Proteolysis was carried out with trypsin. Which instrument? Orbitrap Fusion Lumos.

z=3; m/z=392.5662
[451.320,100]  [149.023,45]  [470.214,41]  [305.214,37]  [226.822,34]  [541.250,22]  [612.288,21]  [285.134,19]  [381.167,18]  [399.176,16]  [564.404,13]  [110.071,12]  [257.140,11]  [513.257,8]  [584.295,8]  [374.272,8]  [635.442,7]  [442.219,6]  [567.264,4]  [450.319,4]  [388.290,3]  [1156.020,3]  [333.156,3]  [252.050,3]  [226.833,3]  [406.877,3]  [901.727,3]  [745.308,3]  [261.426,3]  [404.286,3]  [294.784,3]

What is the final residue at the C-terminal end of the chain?
K, lysine.

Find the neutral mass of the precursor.
It comes to 1174.677 Da, via (m/z − 1.00728) × 3.

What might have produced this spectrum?
HFNAAALK(tmtpro), 99%

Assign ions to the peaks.
mz,ion
451.320,y1
470.214,b4
305.214,intact tag
541.250,b5
612.288,b6
285.134,b2
381.167,b3-H2O
399.176,b3
564.404,y2
110.071,imm(H)
257.140,a2
513.257,a5
584.295,a6
635.442,y3
442.219,a4
333.156,internal FNA

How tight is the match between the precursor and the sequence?
The calculated m/z comes out at 392.5667, for an error of -1.3 ppm.